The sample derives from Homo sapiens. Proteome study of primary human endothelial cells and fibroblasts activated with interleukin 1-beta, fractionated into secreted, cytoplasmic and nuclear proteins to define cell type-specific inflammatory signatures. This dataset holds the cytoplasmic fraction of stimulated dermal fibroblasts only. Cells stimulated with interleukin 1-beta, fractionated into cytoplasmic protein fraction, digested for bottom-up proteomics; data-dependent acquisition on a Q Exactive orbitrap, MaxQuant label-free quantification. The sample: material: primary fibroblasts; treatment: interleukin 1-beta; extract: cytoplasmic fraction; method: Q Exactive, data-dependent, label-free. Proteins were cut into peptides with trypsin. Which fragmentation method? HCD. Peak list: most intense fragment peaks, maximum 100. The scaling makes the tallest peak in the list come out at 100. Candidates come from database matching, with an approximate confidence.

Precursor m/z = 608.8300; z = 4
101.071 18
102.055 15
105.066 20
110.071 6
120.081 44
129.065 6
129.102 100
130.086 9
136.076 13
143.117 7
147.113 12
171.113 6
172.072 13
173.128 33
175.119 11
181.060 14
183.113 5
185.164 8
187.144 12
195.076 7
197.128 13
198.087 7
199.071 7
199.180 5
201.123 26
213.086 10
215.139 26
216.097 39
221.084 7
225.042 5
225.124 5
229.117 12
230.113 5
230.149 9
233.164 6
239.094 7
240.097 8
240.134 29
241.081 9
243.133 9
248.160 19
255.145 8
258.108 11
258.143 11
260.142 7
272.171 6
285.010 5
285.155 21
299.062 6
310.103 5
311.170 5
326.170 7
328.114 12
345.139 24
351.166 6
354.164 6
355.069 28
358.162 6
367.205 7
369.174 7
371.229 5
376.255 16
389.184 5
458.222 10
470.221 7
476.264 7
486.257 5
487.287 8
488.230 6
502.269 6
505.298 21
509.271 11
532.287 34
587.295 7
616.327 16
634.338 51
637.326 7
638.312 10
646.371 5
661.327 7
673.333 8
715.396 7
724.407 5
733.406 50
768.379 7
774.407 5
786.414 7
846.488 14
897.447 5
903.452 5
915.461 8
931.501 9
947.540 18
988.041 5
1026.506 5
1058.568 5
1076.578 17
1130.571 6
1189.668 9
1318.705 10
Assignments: 147.113 = y1 +K, 248.160 = y2 +T, 376.255 = y3 +K, 505.298 = y4 +E, 634.338 = y5 +E, 733.406 = y6 +V, 367.205 = y6++, 846.488 = y7 +L, 947.540 = y8 +T, 1076.578 = y9 +E, 1189.668 = y10 +I, 1318.705 = y11 +E, 931.501 = y16++, 988.041 = y17++ +I, 201.123 = b2 +IS, 458.222 = b4 +QE, 129.102 = y1-H2O, 130.086 = y1-NH3, 230.149 = y2-H2O, 487.287 = y4-H2O, 616.327 = y5-H2O, 715.396 = y6-H2O, 1058.568 = y9-H2O, 183.113 = b2-H2O, 311.170 = b3-H2O, 173.128 = a2, 285.155 = internal IGN, 345.139 = internal SQE, 358.162 = internal VEE, 371.229 = internal KEI, 389.184 = internal MKE, 486.257 = internal VEEK, 488.230 = internal EEKT, 502.269 = internal LMKE, 101.071 = imm. Q, 102.055 = imm. E
Proposed sequence: ISQEIGNLMKEIETLVEEKTK
Confidence in the match: 99%
Alternatives: none in contention
Modified residues: none; Mass error: +1.2 ppm; Explained intensity: 48%; Bonds covered: 14 of 20; Protein's organism: Homo sapiens; Observed mass: 2431.291 Da